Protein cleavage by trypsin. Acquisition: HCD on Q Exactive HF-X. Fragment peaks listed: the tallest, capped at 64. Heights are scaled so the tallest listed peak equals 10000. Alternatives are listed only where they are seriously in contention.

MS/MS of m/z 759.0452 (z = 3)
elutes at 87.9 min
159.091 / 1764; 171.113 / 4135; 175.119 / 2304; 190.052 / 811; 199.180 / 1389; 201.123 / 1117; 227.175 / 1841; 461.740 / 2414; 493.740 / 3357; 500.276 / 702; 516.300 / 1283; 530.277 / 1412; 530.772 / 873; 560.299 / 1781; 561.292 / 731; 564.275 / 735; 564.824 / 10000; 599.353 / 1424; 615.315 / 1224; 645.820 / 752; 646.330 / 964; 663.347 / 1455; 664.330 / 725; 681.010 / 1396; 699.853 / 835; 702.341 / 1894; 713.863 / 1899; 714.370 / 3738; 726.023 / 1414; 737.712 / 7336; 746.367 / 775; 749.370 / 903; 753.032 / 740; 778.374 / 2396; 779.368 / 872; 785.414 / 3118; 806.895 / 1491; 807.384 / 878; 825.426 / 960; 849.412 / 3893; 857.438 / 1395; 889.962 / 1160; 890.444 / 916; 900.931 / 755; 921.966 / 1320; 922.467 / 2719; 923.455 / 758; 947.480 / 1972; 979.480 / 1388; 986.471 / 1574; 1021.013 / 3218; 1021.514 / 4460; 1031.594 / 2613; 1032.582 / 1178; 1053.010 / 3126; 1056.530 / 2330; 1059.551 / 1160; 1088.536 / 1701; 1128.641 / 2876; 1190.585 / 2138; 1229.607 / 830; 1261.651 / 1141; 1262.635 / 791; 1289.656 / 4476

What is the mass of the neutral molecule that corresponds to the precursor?
2274.114 Da [(m/z − 1.00728) × 3].

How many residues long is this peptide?
A total of 19 residues.

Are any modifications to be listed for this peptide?
Yes, it is modified: oxidation on M18.

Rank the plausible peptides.
VAFDELVREMVHADVELM[+15.9949]R
Reliability: 99%

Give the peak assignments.
b2 171.113
y1 175.119
y8-CH4SO++ 461.740
y8++ 493.740
b9++ 530.277
y4 564.275
y5-CH4SO 599.353
y5-NH3 646.330
y5 663.347
y17+++ 702.341
b12++ 713.863
y18+++ 726.023
parent-CH4SO+++ 737.712
b13++ 749.370
parent-H2O+++ 753.032
y6 778.374
y7-CH4SO 785.414
b14++ 806.895
y7 849.412
y14++ 857.438
y15-CH4SO++ 889.962
y15++ 921.966
y8-CH4SO 922.467
y16-CH4SO++ 947.480
y16++ 979.480
y8 986.471
y17-CH4SO++ 1021.013
y17-CH4SO++ M+1 1021.514
y17++ 1053.010
y18-CH4SO++ 1056.530
b9 1059.551
y18++ 1088.536
b10 1190.585
b11 1289.656